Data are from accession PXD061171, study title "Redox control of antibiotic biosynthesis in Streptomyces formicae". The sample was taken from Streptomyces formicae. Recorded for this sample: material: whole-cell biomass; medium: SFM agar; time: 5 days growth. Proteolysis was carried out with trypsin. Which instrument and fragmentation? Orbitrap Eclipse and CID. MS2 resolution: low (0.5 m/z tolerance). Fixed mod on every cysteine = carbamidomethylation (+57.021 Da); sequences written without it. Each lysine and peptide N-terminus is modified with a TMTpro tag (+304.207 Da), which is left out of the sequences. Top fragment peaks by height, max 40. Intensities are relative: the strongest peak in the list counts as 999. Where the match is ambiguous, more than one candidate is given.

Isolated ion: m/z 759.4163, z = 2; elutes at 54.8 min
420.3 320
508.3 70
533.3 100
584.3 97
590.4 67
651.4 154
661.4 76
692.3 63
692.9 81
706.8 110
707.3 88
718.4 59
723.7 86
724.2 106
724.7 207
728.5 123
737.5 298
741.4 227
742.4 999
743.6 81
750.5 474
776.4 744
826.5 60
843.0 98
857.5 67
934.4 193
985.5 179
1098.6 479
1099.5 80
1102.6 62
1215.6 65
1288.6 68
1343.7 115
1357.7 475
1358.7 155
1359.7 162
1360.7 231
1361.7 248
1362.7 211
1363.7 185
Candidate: DLGADGTPALQR, almost certain
Modified residues: only the fixed ones | Molecular formula: C58[13C]7H109N17[15N]2O22 | Mass error: +0.7 ppm | Intensity explained: 54% | Cleavages seen: 9 of 11 | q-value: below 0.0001 | Residues whose order the peaks leave open: G6-T7, P8-A9
Matched peaks: 420.3 [b1], 533.3 [b2], 584.3 [y5], 590.4 [b3], 661.4 [b4], 742.4 [y7], 743.6 [y7 iso1], 750.5 [prec-H2O²⁺], 776.4 [b5], 857.5 [y8], 934.4 [b7], 985.5 [y10], 1098.6 [y11], 1099.5 [y11 iso1], 1102.6 [b9], 1215.6 [b10], 1343.7 [b11]